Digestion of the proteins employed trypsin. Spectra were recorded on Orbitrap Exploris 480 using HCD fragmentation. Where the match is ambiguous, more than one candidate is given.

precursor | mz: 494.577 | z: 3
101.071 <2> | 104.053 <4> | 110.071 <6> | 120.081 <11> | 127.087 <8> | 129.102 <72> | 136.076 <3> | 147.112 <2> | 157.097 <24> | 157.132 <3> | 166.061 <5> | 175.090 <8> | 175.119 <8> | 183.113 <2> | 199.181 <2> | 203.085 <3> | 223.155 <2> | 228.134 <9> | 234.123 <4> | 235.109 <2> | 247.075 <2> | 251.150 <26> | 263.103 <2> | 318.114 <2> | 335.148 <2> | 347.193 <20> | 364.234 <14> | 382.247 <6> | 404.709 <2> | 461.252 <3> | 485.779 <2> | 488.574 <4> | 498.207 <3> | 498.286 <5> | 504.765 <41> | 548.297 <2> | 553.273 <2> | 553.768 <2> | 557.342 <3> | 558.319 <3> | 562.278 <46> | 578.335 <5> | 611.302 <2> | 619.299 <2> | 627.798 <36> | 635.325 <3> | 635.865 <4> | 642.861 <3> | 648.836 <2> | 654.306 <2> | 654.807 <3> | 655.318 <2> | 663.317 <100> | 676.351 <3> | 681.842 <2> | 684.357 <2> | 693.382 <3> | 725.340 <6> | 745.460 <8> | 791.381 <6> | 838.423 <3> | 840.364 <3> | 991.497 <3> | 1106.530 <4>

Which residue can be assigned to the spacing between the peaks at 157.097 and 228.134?
The gap amounts to 71.037; the matching residue is alanine (A) at residue mass 71.037.

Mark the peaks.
[(101.071, "immonium Q"), (104.053, "immonium M"), (129.102, "a2"), (136.076, "immonium Y"), (157.097, "b2"), (175.090, "AM-CO internal"), (175.119, "y1"), (203.085, "AM internal"), (228.134, "b3"), (247.075, "MD internal"), (318.114, "AMD internal"), (347.193, "y5^2"), (404.709, "y6^2"), (461.252, "y7^2"), (488.574, "precursor-H2O^3"), (504.765, "y8^2"), (548.297, "y4-NH3"), (553.273, "y9-H2O^2"), (553.768, "y9-NH3^2"), (562.278, "y9^2"), (627.798, "y10^2"), (654.306, "b12^2"), (654.807, "y11-NH3^2"), (663.317, "y11^2"), (676.351, "y5-NH3"), (693.382, "y5"), (791.381, "y6-NH3"), (991.497, "y8-NH3"), (1106.530, "y9-NH3")]

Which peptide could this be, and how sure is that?
GVAMDSLDQYRAR (very strong, 99%)